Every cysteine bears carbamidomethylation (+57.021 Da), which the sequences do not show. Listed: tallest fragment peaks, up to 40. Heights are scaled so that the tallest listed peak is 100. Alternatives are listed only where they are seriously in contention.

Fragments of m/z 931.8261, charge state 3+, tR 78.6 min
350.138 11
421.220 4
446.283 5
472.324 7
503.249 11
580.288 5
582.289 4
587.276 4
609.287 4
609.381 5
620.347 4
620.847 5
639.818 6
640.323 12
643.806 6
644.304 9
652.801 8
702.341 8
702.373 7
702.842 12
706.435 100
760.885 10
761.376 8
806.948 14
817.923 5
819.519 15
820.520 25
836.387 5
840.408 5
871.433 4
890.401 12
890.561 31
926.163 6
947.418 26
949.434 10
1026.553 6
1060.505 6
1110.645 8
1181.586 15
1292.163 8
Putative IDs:
  VLDSGDGVTHTVPIYEGYALPHAILR (90%)
Calculated monoisotopic mass: 2792.4497 Da | Cleavages seen: 10 of 25 | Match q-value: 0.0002 | Precursor neutral mass: 2792.456 Da
Matched peaks: y6 at 706.435; y8 at 890.561; b12 at 1181.586; y7 at 819.519; y14++ at 806.948; int. PIYE at 503.249; int. YEG at 350.138; y10 at 1110.645; y4 at 472.324; b13++ at 639.818; parent-NH3+++ at 926.163; y5 at 609.381; y11++ 13C at 620.847; y11++ at 620.347; b12-H2O++ at 582.289; b6 at 587.276

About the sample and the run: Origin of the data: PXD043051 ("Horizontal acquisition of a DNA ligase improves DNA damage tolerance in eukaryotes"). The sample originates from Adineta vaga. Experimental condition: material: whole animal soluble protein extract. The digest was prepared with trypsin. Spectrometer: timsTOF Pro.